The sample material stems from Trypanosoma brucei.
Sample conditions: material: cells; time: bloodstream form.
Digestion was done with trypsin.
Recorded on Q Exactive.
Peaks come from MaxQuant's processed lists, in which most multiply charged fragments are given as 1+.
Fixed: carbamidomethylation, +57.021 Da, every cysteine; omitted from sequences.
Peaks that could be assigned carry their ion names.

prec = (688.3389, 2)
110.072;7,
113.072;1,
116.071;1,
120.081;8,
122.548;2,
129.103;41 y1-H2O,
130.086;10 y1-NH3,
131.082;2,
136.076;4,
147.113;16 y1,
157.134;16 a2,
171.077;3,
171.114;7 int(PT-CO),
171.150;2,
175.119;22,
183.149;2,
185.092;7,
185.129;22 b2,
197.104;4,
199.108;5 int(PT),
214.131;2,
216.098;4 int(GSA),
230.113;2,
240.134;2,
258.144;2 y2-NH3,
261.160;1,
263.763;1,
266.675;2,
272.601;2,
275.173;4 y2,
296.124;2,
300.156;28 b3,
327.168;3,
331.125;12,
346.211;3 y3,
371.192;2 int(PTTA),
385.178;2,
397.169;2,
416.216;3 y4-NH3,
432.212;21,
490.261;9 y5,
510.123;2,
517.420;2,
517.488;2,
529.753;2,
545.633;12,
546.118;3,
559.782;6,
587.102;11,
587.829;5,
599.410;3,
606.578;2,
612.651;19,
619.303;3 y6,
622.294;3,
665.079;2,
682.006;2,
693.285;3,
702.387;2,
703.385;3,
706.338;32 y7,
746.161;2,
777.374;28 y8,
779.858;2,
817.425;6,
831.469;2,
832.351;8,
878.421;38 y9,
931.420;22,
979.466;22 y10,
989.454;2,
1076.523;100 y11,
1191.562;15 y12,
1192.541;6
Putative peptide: IADPTTASEGSAQK 0.99
Modified residues: none
Calculated monoisotopic mass: 1374.6627 Da
Bond coverage: 11 of 13
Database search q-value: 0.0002
Source protein: Uncharacterized protein (Tb04.2H8.1330, D6XFL1)